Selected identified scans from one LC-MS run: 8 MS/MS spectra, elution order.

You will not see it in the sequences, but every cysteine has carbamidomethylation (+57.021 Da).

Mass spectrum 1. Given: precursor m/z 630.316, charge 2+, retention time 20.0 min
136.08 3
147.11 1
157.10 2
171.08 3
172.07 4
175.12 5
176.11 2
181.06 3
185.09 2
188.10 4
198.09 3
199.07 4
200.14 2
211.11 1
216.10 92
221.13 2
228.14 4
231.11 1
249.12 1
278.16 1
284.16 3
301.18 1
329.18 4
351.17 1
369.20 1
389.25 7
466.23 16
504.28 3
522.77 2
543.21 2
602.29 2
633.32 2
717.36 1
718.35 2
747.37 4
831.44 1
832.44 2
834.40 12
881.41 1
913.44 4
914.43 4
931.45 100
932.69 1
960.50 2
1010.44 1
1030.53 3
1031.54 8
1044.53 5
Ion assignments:
175.12 → y1
389.25 → y3
504.28 → y4
633.32 → y5
747.37 → y6
834.40 → y7
931.45 → y8
466.23 → y8++
1044.53 → y9
522.77 → y9++
216.10 → b2
329.18 → b3
913.44 → y8-H2O
198.09 → b2-H2O
199.07 → b2-NH3
188.10 → a2
301.18 → a3
157.10 → internal-PS-CO
185.09 → internal-PS
200.14 → internal-NI-CO
228.14 → internal-NI
543.21 → internal-PSNED
Assignment: TNIPSNEDLTR (prob. 0.99)
Mods: none; Matched intensity: 83%; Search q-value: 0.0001

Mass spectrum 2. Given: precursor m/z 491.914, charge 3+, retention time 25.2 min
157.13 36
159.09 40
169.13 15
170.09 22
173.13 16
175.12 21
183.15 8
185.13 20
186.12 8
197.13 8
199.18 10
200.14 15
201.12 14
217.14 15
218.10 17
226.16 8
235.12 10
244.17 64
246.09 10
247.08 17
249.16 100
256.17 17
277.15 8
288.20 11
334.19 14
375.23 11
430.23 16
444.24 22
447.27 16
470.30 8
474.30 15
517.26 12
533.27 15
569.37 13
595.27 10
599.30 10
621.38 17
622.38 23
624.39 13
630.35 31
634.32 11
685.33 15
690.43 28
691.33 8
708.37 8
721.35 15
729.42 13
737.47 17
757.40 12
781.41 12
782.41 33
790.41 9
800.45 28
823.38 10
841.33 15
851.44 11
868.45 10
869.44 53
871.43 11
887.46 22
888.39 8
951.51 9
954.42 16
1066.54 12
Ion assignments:
244.17 → y2
690.43 → y6
951.51 → y8
1066.54 → y9
599.30 → y10++
277.15 → b2
226.16 → y2-H2O
249.16 → a2
334.19 → internal-PHV
447.27 → internal-PHVI
Assignment: YIMDTCPHVIPK (prob. 0.90)
Mods: only the fixed ones; Matched intensity: 24%; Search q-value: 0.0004
Further peaks fit a co-eluting peptide: ISCFVTVR/2 at m/z 491.26, with y1 175.12, b2 201.12, y3 375.23, y4 474.30, y5 621.38, y6 781.41

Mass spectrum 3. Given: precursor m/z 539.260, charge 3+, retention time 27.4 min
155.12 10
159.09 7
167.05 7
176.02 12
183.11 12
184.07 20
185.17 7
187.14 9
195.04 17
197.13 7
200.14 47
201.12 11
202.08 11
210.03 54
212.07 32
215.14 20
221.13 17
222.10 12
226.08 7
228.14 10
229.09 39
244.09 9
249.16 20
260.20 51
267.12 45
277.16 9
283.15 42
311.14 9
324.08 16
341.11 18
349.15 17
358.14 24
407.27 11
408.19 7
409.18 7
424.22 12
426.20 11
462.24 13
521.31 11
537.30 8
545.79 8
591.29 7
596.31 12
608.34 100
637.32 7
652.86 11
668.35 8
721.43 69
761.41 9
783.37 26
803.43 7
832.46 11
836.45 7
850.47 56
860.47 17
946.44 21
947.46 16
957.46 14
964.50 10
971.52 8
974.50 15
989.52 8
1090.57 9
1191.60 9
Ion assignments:
260.20 → y2
637.32 → y5
228.14 → b2
200.14 → a2
Assignment: NIEENEHIFDDIK (prob. 0.90)
Mods: none; Matched intensity: 10%; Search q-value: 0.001
Further peaks fit a co-eluting peptide: FYLTTEVDKEEIK/3 at m/z 538.95, with b2 311.14, b3 424.22, y6 761.41, y7 860.47, y8 989.52, y10 1191.60

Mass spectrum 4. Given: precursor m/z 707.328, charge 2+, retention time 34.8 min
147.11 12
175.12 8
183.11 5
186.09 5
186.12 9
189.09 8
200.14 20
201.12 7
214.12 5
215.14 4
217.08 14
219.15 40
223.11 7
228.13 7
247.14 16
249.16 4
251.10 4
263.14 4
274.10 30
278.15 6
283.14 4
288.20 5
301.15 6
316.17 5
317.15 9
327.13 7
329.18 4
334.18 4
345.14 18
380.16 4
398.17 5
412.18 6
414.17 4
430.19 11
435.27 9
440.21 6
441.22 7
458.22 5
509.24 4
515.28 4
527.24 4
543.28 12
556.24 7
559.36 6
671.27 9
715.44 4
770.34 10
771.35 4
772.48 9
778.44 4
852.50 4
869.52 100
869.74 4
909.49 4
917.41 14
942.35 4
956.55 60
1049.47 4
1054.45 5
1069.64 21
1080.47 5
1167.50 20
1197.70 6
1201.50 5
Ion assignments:
147.11 → y1
278.15 → y2
441.22 → y3
556.24 → y4
671.27 → y5
770.34 → y6
917.41 → y7
1080.47 → y8
1167.50 → y9
247.14 → b2
334.18 → b3
327.13 → y5-H2O++
316.17 → b3-H2O
219.15 → a2
380.16 → internal-FSY-H2O
398.17 → internal-FSY
Assignment: VFSYFVDDYMK (prob. 0.99)
Mods: none; Matched intensity: 26%; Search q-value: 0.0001

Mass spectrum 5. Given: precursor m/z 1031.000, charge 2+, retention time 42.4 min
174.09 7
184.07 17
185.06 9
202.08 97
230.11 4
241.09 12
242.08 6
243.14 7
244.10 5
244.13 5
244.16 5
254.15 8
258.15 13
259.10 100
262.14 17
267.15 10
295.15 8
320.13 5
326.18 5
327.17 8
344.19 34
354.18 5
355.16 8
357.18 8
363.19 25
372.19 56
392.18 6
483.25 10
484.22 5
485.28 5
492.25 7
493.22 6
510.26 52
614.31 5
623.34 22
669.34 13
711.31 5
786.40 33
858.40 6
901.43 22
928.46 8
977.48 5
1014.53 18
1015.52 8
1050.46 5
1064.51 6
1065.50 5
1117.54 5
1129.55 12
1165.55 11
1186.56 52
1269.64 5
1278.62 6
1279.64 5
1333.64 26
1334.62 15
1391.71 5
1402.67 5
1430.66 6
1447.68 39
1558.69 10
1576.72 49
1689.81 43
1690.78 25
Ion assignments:
262.14 → y2
363.19 → y3
510.26 → y4
623.34 → y5
786.40 → y6
901.43 → y7
1014.53 → y8
1129.55 → y9
1186.56 → y10
1333.64 → y11
1447.68 → y12
1576.72 → y13
1689.81 → y14
202.08 → b2
259.10 → b3
372.19 → b4
485.28 → b5
614.31 → b6
244.13 → y2-H2O
492.25 → y4-H2O
1430.66 → y12-NH3
1558.69 → y13-H2O
184.07 → b2-H2O
185.06 → b2-NH3
241.09 → b3-H2O
242.08 → b3-NH3
354.18 → b4-H2O
355.16 → b4-NH3
858.40 → b8-NH3
174.09 → a2
344.19 → a4
243.14 → internal-IE
244.10 → internal-EN
258.15 → internal-SGI
320.13 → internal-FGD
357.18 → internal-IEN
392.18 → internal-IDY
Assignment: NSGIIENFGDIDYIFTDK (prob. 0.99)
Mods: none; Matched intensity: 81%; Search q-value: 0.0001

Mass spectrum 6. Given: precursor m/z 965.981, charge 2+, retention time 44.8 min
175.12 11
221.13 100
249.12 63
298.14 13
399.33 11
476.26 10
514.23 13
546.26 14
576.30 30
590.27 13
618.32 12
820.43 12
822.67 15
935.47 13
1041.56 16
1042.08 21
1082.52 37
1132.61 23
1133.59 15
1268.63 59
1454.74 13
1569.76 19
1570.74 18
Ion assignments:
576.30 → y5
820.43 → y7
935.47 → y8
1082.52 → y9
1268.63 → y11
1454.74 → y13
1569.76 → y14
249.12 → b2
546.26 → b5-H2O
221.13 → a2
Assignment: TFIDSVSVFDMLTEAQK (prob. 0.90)
Mods: none; Matched intensity: 66%; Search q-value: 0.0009

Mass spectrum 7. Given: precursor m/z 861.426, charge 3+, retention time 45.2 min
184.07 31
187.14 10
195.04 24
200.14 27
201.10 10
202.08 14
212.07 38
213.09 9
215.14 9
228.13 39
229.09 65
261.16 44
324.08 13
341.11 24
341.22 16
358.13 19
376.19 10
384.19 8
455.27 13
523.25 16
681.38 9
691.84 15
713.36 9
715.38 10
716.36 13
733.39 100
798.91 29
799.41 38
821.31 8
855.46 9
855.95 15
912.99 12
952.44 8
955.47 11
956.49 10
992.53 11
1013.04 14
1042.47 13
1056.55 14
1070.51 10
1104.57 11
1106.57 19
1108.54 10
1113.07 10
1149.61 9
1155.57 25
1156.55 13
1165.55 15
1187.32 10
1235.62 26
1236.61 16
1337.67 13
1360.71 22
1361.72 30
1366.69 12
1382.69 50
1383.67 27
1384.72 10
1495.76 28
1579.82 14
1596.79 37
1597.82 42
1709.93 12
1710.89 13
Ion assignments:
261.16 → y2
376.19 → y3
523.25 → y4
733.39 → y6
992.53 → y8
1106.57 → y9
1235.62 → y10
1382.69 → y11
691.84 → y11++
1495.76 → y12
1596.79 → y13
798.91 → y13++
1709.93 → y14
855.46 → y14++
1113.07 → y19++
229.09 → b2
358.13 → b3
715.38 → y6-H2O
716.36 → y6-NH3
1104.57 → y19-NH3++
212.07 → b2-NH3
341.11 → b3-NH3
201.10 → a2
184.07 → internal-NS-H2O
187.14 → internal-IT-CO
202.08 → internal-NS
215.14 → internal-IT
855.95 → y14++ isotope
Assignment: NNENSNSLITLFENMKPIFDNK (prob. 0.99)
Mods: none; Matched intensity: 54%; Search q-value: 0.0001

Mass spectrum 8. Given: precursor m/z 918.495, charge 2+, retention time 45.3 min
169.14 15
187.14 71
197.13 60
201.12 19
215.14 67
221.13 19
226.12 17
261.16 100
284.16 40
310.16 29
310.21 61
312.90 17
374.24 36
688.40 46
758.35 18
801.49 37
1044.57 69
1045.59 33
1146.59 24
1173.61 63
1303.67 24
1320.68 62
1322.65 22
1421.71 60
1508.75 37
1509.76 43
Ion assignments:
261.16 → y2
374.24 → y3
688.40 → y6
801.49 → y7
1044.57 → y9
1173.61 → y10
1320.68 → y11
1508.75 → y13
215.14 → b2
1303.67 → y11-NH3
197.13 → b2-H2O
310.21 → b3-H2O
187.14 → a2
201.12 → internal-LS
1509.76 → y13 isotope
Assignment: LTLSTFENELSNLINK (prob. 0.99)
Mods: none; Matched intensity: 73%; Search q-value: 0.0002

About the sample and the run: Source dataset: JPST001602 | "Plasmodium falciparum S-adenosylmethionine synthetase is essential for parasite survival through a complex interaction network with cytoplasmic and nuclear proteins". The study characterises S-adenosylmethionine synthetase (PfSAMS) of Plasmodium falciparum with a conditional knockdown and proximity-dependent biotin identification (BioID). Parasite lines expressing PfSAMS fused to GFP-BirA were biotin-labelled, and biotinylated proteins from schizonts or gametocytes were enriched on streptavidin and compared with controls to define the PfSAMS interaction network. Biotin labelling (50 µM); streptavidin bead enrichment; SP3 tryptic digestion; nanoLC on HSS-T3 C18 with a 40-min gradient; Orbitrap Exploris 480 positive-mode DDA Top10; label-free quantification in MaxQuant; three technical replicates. Sample details: organism: Plasmodium falciparum; strain: NF54; extract: streptavidin pull-down of biotinylated proteins; method: nanoLC-MS/MS Orbitrap Exploris 480 DDA positive mode. Digested with trypsin. Fragmentation technique: HCD.